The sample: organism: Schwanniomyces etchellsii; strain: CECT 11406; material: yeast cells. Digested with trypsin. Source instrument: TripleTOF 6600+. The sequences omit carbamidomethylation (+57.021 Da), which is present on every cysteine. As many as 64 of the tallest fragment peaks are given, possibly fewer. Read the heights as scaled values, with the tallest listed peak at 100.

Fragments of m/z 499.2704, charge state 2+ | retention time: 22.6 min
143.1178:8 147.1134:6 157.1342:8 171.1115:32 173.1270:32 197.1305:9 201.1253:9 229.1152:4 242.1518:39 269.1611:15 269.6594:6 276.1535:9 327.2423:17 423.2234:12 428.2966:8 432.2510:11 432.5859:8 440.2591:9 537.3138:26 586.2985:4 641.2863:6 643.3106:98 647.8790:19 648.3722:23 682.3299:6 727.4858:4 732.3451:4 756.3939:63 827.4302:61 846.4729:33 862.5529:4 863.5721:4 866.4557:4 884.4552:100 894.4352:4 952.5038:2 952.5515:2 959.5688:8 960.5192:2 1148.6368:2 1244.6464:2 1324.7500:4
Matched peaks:
147.1134	y1
276.1535	y2
423.2234	y3
586.2985	y4
643.3106	y5
756.3939	y6
827.4302	y7
884.4552	y8
171.1115	b2
242.1518	b3
866.4557	y8-H2O
143.1178	a2
Interpretation: LGALGYFEK [0.99]
PTMs: none; Formula: C48H72N10O13; Theoretical neutral mass: 996.5280 Da; Precursor error: -1.8 ppm; Share of listed intensity explained: 60%; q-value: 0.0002; Precursor neutral mass: 996.526 Da; Order not fixed by the main ion series: none